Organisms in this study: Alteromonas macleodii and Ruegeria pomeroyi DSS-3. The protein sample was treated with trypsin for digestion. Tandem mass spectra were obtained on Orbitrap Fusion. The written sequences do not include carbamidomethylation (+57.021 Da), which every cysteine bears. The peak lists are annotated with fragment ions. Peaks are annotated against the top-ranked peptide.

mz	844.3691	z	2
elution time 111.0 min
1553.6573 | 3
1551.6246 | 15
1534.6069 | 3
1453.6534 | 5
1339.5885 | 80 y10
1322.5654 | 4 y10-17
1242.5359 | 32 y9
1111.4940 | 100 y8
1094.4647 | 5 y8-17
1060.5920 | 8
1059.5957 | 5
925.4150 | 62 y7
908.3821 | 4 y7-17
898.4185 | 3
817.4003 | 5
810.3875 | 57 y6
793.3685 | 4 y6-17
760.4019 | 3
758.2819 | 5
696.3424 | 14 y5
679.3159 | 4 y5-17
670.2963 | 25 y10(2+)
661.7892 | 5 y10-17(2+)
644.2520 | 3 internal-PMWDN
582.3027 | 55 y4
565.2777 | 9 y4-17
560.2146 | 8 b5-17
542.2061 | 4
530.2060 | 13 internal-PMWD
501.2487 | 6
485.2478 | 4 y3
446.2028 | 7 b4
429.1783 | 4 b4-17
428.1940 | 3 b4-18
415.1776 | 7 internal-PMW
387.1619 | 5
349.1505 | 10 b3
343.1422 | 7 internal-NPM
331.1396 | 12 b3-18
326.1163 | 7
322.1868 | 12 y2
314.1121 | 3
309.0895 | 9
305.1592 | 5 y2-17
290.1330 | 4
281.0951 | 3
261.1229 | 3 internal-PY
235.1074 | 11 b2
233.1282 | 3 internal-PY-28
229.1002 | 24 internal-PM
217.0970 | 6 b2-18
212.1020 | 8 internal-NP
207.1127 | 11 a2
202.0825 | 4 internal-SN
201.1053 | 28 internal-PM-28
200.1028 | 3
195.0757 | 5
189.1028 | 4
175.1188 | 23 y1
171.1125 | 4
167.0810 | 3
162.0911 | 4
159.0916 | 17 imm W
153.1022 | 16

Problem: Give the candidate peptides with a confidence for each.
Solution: FSNPMWDNNPYFR (99%)

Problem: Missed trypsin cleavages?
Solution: The peptide contains none.

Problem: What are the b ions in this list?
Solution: b2, b3 and b4.

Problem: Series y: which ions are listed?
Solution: y1, y2, y3, y4, y5, y6, y7, y8, y9 and y10.